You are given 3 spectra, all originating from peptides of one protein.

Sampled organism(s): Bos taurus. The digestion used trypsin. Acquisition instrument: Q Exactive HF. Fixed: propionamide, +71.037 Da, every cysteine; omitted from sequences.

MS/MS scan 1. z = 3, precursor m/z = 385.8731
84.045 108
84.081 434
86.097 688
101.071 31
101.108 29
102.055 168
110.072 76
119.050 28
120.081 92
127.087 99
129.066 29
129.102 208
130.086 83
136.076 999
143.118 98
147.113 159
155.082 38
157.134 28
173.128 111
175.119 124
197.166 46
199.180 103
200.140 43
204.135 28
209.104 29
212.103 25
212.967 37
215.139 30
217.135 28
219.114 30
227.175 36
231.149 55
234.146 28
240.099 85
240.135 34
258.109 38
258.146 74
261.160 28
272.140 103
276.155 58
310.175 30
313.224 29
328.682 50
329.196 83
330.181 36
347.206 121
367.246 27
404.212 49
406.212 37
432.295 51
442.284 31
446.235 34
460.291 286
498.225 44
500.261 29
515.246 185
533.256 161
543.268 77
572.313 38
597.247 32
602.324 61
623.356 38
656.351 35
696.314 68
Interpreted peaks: 147.11 y1+; 276.16 y2+; 404.21 y3+; 533.26 y4+; 696.31 y5+; 200.14 b2+; 347.21 b3+; 460.29 b4+; 623.36 b5+; 129.10 y1-H2O+; 130.09 y1-NH3+; 258.15 y2-H2O+; 515.25 y4-H2O+; 329.20 b3-H2O+; 330.18 b3-NH3+; 442.28 b4-H2O+; 101.11 a1+; 432.30 a4+; 219.11 AF internal; 240.10 EQ-H2O internal; 258.11 EQ internal; 261.16 FL internal; 84.05 imm(E-H2O); 84.08 imm(K-NH3); 86.10 imm(L/I); 101.07 imm(Q); 102.06 imm(E); 120.08 imm(F); 136.08 imm(Y)
Top candidate: KAFLYEQEK (0.99)

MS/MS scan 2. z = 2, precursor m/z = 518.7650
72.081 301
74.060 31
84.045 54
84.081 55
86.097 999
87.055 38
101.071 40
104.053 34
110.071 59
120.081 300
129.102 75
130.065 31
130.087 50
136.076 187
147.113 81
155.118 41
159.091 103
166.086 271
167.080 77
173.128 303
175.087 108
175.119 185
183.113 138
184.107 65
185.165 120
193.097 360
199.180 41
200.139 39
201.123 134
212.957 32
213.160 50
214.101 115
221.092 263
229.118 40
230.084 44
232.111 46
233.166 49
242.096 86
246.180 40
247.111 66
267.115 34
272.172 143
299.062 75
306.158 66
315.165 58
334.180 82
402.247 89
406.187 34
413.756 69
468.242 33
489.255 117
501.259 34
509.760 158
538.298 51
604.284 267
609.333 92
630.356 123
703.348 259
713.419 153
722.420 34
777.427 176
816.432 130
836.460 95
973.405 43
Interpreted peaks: 175.12 y1+; 402.25 y3+; 630.36 y5+; 777.43 y6+; 242.10 b2-H2O+; 101.07 a1+; 232.11 a2+; 509.76 parent-H2O++; 84.05 imm(Q-NH3); 86.10 imm(L/I); 87.06 imm(N); 104.05 imm(M); 120.08 imm(F)
Top candidate: QMFIDNIR (0.95)

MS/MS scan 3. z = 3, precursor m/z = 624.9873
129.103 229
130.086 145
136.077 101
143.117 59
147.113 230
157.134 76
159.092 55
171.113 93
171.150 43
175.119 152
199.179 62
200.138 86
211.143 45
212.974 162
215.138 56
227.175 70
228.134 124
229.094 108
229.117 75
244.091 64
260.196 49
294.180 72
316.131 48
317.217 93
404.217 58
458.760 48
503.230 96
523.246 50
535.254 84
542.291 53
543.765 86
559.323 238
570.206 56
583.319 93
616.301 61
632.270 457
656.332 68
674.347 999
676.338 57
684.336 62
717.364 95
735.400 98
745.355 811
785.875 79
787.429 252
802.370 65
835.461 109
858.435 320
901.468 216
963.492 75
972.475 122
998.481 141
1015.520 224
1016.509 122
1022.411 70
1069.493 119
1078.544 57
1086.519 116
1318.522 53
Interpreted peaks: 147.11 y1+; 260.20 y2+; 317.22 y3+; 559.32 y5+; 674.35 y6+; 787.43 y7+; 901.47 y8+; 1015.52 y9+; 503.23 b5+; 632.27 b6+; 745.36 b7+; 858.44 b8+; 972.48 b9+; 1086.52 b10+; 543.77 b10++; 129.10 y1-H2O+; 130.09 y1-NH3+; 542.29 y5-NH3+; 656.33 y6-H2O+; 998.48 y9-NH3+; 1069.49 b10-NH3+; 535.25 b10-NH3++; 717.36 a7+; 143.12 GI-CO internal; 171.11 GI internal; 199.18 IL-CO internal; 200.14 LN-CO internal; 227.18 IL internal; 228.13 LN internal; 229.09 NN internal; 229.12 ID internal; 244.09 GGE internal
Top candidate: KGGEMEILNNIDNQGIK (0.99)

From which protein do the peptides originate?
IQ motif containing GTPase activating protein 2 (IQGAP2, A0AAA9TLU6).